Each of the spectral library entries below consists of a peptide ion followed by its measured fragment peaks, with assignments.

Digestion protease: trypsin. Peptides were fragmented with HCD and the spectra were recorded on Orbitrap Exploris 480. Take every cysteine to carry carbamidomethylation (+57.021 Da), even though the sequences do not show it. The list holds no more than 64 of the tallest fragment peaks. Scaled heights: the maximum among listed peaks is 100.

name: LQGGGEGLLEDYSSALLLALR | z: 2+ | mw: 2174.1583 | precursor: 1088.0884
Peak	Mass	I (%)	annotation
1	131.1178	26
2	150.0838	4
3	162.6495	4
4	175.1190	21	y1
5	186.0878	4	internal QG
6	187.0715	12	internal GE
7	225.1234	11	b2-17
8	242.1498	26	b2
9	244.0920	14	internal GGE
10	283.1031	9
11	284.1971	5	internal GLL
12	288.2026	10	y2
13	299.1715	8	b3
14	301.1137	13	internal GGGE
15	359.2399	28	y3
16	368.1890	5
17	369.1755	5
18	386.2041	4
19	396.1877	6	b5-17
20	412.1454	10
21	414.1971	7
22	425.2122	5
23	429.1719	5
24	443.2241	11
25	451.1562	5
26	453.2092	12
27	469.1680	21
28	471.2198	11
29	472.3242	23	y4
30	542.2570	5	b6
31	554.2576	5
32	556.3094	7
33	564.2430	9
34	566.2952	7
35	581.2693	8	b7-18
36	582.2515	13	b7-17
37	584.3051	6
38	585.4092	18	y5
39	599.2789	10	b7
40	610.3199	4
41	667.3412	8
42	677.3226	4
43	684.3675	12	a8
44	694.3520	8	b8-18
45	695.3402	8	b8-17
46	698.4940	12	y6
47	712.3633	10	b8
48	713.3556	5
49	769.5292	11	y7
50	856.5611	19	y8
51	943.5933	40	y9
52	1023.0400	6	y20-17(2+)
53	1106.6560	52	y10
54	1221.6836	68	y11
55	1332.7117	9	y12-18
56	1350.7267	100	y12
57	1463.8119	100	y13
58	1576.8934	18	y14
59	1633.9225	48	y15
60	1635.8973	11
61	1762.9702	7	y16
62	1819.9817	8	y17
63	1877.0035	6	y18
64	1934.0210	29	y19
Match confidence: almost certain

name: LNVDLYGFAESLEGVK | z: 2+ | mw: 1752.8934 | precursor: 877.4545
Peak	Mass	I (%)	annotation
1	120.0808	25	F immonium
2	129.1022	29	y1-18
3	130.0863	13	y1-17
4	136.0759	30	Y immonium
5	143.1182	30
6	147.1128	21	y1
7	169.0981	9
8	171.1131	20
9	175.1194	11
10	183.1130	21	internal SL-18
11	186.1235	16	internal NV-28
12	200.1395	12	a2
13	201.1235	15	internal SL
14	204.1340	19
15	211.1079	17	b2-17
16	214.1185	24	internal NV
17	227.1012	8
18	228.1342	100	b2
19	228.9896	11
20	229.1145	15
21	243.1073	12
22	270.1792	8
23	272.1714	38
24	282.1807	12
25	303.2030	18	y3
26	327.2039	11	b3
27	328.1871	9	internal VDL
28	329.1450	23	internal NVD
29	365.1854	9
30	372.1463	11
31	374.2373	22
32	425.1979	15	b4-17
33	432.2471	18	y4
34	442.2292	30	b4
35	456.2426	7
36	485.2426	9
37	487.3266	14
38	545.3328	9	y5
39	551.2510	11
40	558.3612	11
41	605.2993	9
42	632.3646	19	y6
43	671.4489	9
44	761.4012	18	y7
45	762.3954	17
46	765.3547	11
47	779.3631	23
48	800.4922	15
49	832.4396	28	y8
50	850.4283	10
51	859.3997	8
52	860.4053	10
53	899.5624	13
54	979.5062	14	y9
55	1000.6115	27
56	1036.5293	62	y10
57	1113.6838	17
58	1114.7013	10
59	1199.5922	52	y11
60	1242.7235	14
61	1312.6746	12	y12
62	1313.6842	12	y12+i
63	1427.7134	22	y13
64	1527.7518	8
Match confidence: almost certain

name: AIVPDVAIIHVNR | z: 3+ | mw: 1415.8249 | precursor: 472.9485
Peak	Mass	I (%)	annotation
1	120.0809	2
2	129.1021	2
3	141.1032	2
4	157.1203	2
5	157.1338	100	a2
6	169.1337	3	internal VP-28
7	171.1131	2	internal VA
8	175.1202	7	y1
9	183.1494	2
10	185.0951	16
11	185.1287	81	b2
12	185.1638	3
13	187.1086	5	internal DV-28
14	197.1292	3	internal VP
15	199.1808	2
16	211.1450	2
17	213.0871	58	internal PD
18	215.1030	3	internal DV
19	228.9864	5
20	237.1344	2	internal HV
21	239.1766	4
22	261.1566	2
23	263.1476	8	y4(2+)
24	284.1251	2
25	284.1607	3
26	284.1979	7	b3
27	286.1384	7	internal DVA
28	289.1616	6	y2
29	312.1555	32	internal VPD
30	319.6907	5	y5(2+)
31	337.1876	2
32	355.1981	6
33	364.2351	2	internal IIH
34	376.2319	3	y6(2+)
35	378.5522	21	y10(3+)
36	383.1912	28	internal PDVA
37	388.2307	11	y3
38	399.2232	3	internal DVAI
39	411.7508	11	y7(2+)
40	461.2835	9	y8(2+)
41	468.2812	7	a5
42	496.2774	11	b5
43	508.2611	4	y4-17
44	518.7991	12	y9(2+)
45	525.2893	38	y4
46	534.3381	2
47	559.3121	2
48	567.3246	25	y10(2+)
49	595.3506	2	b6
50	609.3594	3	internal PDVAII
51	616.8650	3	y11(2+)
52	621.3566	2
53	633.3995	4
54	638.3734	52	y5
55	746.4342	2
56	751.4584	34	y6
57	805.4633	4	y7-17
58	822.4956	46	y7
59	822.6923	2
60	921.5601	16	y8
61	1019.5576	2	y9-17
62	1036.5912	22	y9
63	1038.5791	2
64	1133.6335	3	y10
Match confidence: almost certain

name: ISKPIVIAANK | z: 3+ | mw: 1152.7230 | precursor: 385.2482
Peak	Mass	I (%)	annotation
1	120.0806	28
2	129.1021	100	y1-18
3	130.0863	16	y1-17
4	143.1184	17
5	147.1129	32	y1
6	155.0820	5
7	157.1341	5
8	166.0498	20
9	171.1127	7
10	172.1085	5
11	175.1183	5
12	183.0767	43
13	183.1131	10	b2-18
14	183.1492	45
15	185.1273	10
16	185.1654	7
17	187.1443	31
18	188.1834	5
19	200.1030	35
20	200.1383	6
21	207.1134	6
22	211.1441	54
23	215.0858	7
24	216.1348	17
25	226.1196	10
26	228.9806	19
27	242.1492	6
28	244.1296	13	y2-17
29	246.1818	16
30	256.1853	9
31	261.1554	26	y2
32	283.7056	4
33	285.2061	12
34	286.1226	6
35	291.9867	5
36	305.7142	9
37	306.2202	5
38	310.2130	20	internal PIV
39	321.1813	5
40	324.2281	36
41	328.6846	5
42	332.1940	19	y3
43	340.2369	5
44	359.2640	21
45	367.7285	6
46	395.3031	5
47	398.2790	10
48	403.2297	52	y4
49	413.2622	8	y8(2+)
50	423.2963	9	internal PIVI
51	454.2578	5
52	454.7540	8
53	472.3504	5
54	494.3315	6	internal PIVIA
55	497.3503	9
56	516.3133	23	y5
57	539.3537	7	b5
58	569.4019	63
59	610.3830	4
60	615.3804	16	y6
61	620.4052	7	b6-18
62	638.4311	12
63	680.4271	6
64	825.5185	19	y8
Match confidence: almost certain

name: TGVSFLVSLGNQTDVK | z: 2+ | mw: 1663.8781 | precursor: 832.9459
Peak	Mass	I (%)	annotation
1	120.0806	5	F immonium
2	129.1019	5	y1-18
3	130.0860	2	y1-17
4	136.0758	4
5	147.1132	4	y1
6	157.1088	2
7	159.0763	6	b2
8	159.0920	2
9	175.1192	3
10	185.1648	3
11	187.1075	3
12	207.1127	3
13	213.1235	2
14	228.9747	5
15	235.1082	5
16	246.1808	3	y2
17	258.1446	5	b3
18	261.1233	3
19	261.1584	2
20	298.1668	3
21	327.1645	5	b4-18
22	345.2172	9
23	348.1924	6	internal SFL
24	357.1570	2
25	361.2053	3	y3
26	375.1667	4
27	389.1809	17
28	446.2381	3
29	460.2531	2
30	462.2551	5	y4
31	464.2504	2	a5
32	470.2383	3
33	474.2337	4	b5-18
34	488.2503	10
35	492.2404	3	b5
36	573.2902	2	y5-17
37	577.3328	2	a6
38	587.3242	5	y11(2+)
39	590.3138	2	y5
40	604.3002	2
41	605.3263	4	b6
42	658.3429	5
43	659.3566	2
44	675.3711	9
45	686.3407	4	y6-18
46	687.3549	3
47	702.3838	4
48	703.3720	9
49	716.3235	2
50	761.3792	16	y7
51	787.3866	11
52	788.4091	8
53	804.4146	100
54	814.4050	2
55	815.3821	11
56	874.4615	8	y8
57	943.4784	2	y9-18
58	944.4694	2	y9-17
59	961.4933	30	y9
60	1060.5640	19	y10
61	1173.6515	11	y11
62	1320.7100	5	y12
63	1321.7360	2
64	1407.7560	6	y13
Match confidence: almost certain

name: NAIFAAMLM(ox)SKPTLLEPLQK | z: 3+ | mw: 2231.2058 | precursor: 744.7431
Peak	Mass	I (%)	annotation
1	120.0807	24	F immonium
2	129.1021	18	y1-18
3	141.0657	14
4	147.1132	9	y1
5	158.0925	92	a2
6	169.1339	15
7	186.0875	100	b2
8	197.1289	10
9	216.1348	9	internal SK
10	217.0818	12
11	219.1123	10	internal FA
12	228.9741	14
13	233.1643	12	internal IF-28
14	240.1344	18
15	257.1605	9	y2-18
16	258.1440	14	y2-17
17	261.1603	9	internal IF
18	268.1654	16
19	275.1714	17	y2
20	281.1617	8	b3-18
21	282.1452	11	b3-17
22	290.1506	17	internal FAA
23	299.1713	77	b3
24	332.1982	10	internal AIF
25	339.2007	17	internal PLQ
26	345.1421	9
27	367.2359	9
28	485.3083	76	y4
29	596.3380	8	y5-18
30	614.3508	14	y5
31	667.0153	11
32	695.3553	8
33	695.8599	14
34	700.8942	8	y12(2+)
35	727.4380	8	y6
36	757.4384	8	y13(2+)
37	757.9327	9
38	760.8819	13
39	761.3826	27
40	810.4172	9
41	810.9199	12
42	845.9290	10
43	846.4343	23
44	858.4747	12	y15(2+)
45	858.9760	18	y15(2+)+i
46	862.0007	8	y16-64(2+)
47	893.9951	17	y16(2+)
48	895.9714	8
49	935.5179	18
50	944.0010	12
51	944.4960	27
52	967.5295	25	y17(2+)
53	1003.5449	14
54	1004.5362	9
55	1038.6180	63	y9
56	1132.5825	10
57	1231.6425	8
58	1253.7369	16	y11
59	1336.7915	11	y12-64
60	1389.7279	8
61	1390.7223	10
62	1449.7821	10
63	1450.7546	8
64	1521.7646	11
Match confidence: almost certain